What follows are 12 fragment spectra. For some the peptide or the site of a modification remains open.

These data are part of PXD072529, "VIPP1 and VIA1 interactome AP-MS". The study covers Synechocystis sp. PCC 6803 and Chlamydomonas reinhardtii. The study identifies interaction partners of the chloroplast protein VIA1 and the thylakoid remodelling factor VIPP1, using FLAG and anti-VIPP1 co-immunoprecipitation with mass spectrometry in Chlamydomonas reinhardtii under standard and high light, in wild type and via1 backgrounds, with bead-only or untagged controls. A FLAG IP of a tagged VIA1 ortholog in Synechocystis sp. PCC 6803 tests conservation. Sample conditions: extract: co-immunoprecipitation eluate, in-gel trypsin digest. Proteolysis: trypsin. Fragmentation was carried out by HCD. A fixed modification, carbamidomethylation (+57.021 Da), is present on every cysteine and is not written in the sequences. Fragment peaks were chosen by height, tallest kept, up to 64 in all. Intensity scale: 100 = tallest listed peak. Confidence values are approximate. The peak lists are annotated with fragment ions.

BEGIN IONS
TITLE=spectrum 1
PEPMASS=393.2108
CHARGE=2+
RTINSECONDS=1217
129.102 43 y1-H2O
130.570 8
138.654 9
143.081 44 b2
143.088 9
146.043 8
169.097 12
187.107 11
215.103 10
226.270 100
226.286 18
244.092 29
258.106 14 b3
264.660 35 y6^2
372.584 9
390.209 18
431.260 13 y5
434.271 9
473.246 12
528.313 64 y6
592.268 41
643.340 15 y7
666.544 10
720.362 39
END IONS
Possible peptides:
  AADPAAAAK (90%)
Molecular formula: C33H56N10O12
Calculated mass: 784.4079 Da
Intensity explained: 39%

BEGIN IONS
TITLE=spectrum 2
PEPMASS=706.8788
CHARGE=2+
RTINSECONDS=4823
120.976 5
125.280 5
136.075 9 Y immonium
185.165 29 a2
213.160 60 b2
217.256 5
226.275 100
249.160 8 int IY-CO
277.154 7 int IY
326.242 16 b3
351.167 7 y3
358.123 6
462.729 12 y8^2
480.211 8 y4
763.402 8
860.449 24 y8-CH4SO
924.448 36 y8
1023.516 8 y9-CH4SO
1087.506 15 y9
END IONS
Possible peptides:
  IVIYPAYLEM(+15.99)GK (90%)
Molecular formula: C67H105N13O18S
Calculated mass: 1411.7421 Da
Intensity explained: 65%
Organism: Chlamydomonas reinhardtii

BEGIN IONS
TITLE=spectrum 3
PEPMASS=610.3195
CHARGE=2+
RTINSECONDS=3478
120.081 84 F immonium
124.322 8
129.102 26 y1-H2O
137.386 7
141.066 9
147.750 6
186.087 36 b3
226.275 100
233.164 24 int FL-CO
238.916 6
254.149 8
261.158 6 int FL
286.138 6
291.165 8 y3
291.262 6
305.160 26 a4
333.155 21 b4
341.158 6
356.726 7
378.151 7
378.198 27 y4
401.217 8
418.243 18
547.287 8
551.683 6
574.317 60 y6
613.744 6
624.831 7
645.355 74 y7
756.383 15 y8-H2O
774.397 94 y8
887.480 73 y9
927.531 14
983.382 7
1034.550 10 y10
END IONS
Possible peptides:
  GGAFLEAPVSGSK (99%)
Molecular formula: C54H86N14O18
Calculated mass: 1218.6245 Da
Intensity explained: 70%
Organism: Chlamydomonas reinhardtii

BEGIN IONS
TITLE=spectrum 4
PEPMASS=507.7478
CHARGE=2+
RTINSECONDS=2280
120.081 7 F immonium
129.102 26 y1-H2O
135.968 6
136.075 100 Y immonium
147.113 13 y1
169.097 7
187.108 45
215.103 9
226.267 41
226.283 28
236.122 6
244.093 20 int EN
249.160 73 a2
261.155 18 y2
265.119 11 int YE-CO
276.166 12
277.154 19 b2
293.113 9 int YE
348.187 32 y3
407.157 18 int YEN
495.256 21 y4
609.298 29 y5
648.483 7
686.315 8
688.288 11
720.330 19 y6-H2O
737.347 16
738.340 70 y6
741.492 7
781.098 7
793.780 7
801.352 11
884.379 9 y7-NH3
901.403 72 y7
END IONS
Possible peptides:
  IYENFSNK (99%)
Molecular formula: C46H67N11O15
Calculated mass: 1013.4818 Da
Intensity explained: 71%
Organism: Chlamydomonas reinhardtii

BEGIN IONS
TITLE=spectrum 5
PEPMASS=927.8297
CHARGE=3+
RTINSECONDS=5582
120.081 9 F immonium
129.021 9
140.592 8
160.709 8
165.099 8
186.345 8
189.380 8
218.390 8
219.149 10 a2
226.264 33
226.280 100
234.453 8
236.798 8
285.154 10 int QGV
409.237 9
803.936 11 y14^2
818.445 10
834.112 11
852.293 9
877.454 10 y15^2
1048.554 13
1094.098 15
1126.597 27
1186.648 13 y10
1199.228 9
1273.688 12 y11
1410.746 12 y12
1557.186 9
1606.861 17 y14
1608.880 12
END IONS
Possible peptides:
  VFQGVGVELVM(+15.99)PVHSPAVQQIEFVR (60%)

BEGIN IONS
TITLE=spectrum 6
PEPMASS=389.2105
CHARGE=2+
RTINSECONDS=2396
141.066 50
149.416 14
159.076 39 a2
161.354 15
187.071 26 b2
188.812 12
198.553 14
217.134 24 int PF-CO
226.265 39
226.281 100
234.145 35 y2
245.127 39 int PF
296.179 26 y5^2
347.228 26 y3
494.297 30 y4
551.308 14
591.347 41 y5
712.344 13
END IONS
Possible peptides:
  ADPFISK (98%)
Molecular formula: C36H56N8O11
Calculated mass: 776.4069 Da
Intensity explained: 51%
Organism: Chlamydomonas reinhardtii

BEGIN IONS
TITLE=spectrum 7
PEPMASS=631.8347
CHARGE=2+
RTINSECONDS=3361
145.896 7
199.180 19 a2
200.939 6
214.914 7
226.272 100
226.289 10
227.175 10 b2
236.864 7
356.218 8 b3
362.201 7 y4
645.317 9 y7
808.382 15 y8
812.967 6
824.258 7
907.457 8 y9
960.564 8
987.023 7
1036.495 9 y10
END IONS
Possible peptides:
  IIEVYGPEASGK (90%)
Molecular formula: C57H91N13O19
Calculated mass: 1261.6554 Da
Intensity explained: 34%

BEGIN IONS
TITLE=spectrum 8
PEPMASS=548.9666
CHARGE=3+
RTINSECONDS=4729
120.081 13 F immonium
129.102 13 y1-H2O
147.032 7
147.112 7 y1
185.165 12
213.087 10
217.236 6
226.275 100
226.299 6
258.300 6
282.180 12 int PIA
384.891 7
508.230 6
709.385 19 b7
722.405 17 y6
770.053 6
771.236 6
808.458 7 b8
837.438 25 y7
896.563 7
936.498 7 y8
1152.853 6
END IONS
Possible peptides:
  KSPIAPDVDFDTLVK (90%)
Molecular formula: C75H121N17O24
Calculated mass: 1643.8770 Da
Intensity explained: 39%
Organism: Chlamydomonas reinhardtii

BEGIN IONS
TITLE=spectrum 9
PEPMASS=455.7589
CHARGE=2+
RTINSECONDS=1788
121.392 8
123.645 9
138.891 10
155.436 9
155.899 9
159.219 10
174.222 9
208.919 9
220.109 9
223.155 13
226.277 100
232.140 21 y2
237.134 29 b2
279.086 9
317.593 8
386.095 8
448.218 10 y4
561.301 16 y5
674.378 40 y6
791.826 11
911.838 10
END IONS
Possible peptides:
  VHILTDGR (99%)
Molecular formula: C39H67N13O12
Calculated mass: 909.5032 Da
Intensity explained: 33%

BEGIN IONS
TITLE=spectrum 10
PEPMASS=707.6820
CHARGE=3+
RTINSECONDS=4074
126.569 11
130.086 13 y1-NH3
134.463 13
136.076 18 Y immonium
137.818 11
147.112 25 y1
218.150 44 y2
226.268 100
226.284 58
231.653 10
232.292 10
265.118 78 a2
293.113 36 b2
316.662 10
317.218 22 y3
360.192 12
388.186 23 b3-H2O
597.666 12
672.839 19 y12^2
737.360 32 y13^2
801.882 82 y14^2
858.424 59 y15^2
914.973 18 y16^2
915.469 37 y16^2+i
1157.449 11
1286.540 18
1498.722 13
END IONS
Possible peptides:
  EYLLEEEQRGGEEEIVAK (90%)
Molecular formula: C91H145N23O35
Calculated mass: 2120.0273 Da
Intensity explained: 64%

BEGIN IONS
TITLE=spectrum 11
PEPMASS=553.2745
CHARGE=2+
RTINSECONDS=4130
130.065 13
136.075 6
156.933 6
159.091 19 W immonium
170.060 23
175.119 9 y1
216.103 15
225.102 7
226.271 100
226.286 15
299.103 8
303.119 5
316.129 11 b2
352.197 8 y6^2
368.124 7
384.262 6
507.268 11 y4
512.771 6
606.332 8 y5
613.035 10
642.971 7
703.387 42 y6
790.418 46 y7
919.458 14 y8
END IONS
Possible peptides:
  WESPVFNAR (99%)
Molecular formula: C51H72N14O14
Calculated mass: 1104.5352 Da
Intensity explained: 42%

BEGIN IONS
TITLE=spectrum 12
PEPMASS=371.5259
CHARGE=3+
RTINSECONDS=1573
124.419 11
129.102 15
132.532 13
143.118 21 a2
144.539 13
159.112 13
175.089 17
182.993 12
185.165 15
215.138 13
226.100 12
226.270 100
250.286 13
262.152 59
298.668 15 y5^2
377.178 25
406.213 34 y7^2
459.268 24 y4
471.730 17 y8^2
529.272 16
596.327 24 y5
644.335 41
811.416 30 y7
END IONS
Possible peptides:
  VAMSQHGLNR (90%)
Molecular formula: C45H77N17O14S
Calculated mass: 1111.5557 Da
Intensity explained: 30%
Organism: Chlamydomonas reinhardtii